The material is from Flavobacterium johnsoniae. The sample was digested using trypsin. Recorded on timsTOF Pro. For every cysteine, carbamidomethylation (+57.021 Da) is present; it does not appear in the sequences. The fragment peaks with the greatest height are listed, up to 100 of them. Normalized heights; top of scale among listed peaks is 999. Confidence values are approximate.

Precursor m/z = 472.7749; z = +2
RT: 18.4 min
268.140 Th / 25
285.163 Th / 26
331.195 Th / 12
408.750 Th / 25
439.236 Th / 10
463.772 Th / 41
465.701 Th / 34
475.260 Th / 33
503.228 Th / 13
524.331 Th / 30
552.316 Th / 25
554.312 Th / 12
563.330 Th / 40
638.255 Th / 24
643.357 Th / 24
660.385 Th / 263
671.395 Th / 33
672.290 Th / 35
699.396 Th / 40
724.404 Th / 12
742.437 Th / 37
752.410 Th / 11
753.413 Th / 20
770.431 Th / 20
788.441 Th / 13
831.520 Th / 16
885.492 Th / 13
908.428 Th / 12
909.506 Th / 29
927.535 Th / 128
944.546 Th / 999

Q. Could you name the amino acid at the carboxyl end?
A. The residue is arginine (R).

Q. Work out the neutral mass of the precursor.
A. 943.535 Da [(m/z − 1.00728) × 2].

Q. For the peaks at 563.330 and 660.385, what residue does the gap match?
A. The distance between the peaks is 97.055, which fits the residue mass of proline (P), 97.053.

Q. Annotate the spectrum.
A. 563.330 = y5, 660.385 = y6, 408.750 = y7 2+, 285.163 = b2, 439.236 = b4, 552.316 = b5, 699.396 = b6, 770.431 = b7, 643.357 = y6-NH3, 268.140 = b2-NH3, 752.410 = b7-H2O, 753.413 = b7-NH3, 524.331 = a5, 671.395 = a6, 742.437 = a7, 463.772 = precursor-H2O 2+, 944.546 = precursor

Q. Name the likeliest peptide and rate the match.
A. {"QRPGLFAR": "very high, 99%"}

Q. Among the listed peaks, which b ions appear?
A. b2, b4, b5, b6 and b7.

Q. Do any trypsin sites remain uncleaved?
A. The peptide contains none.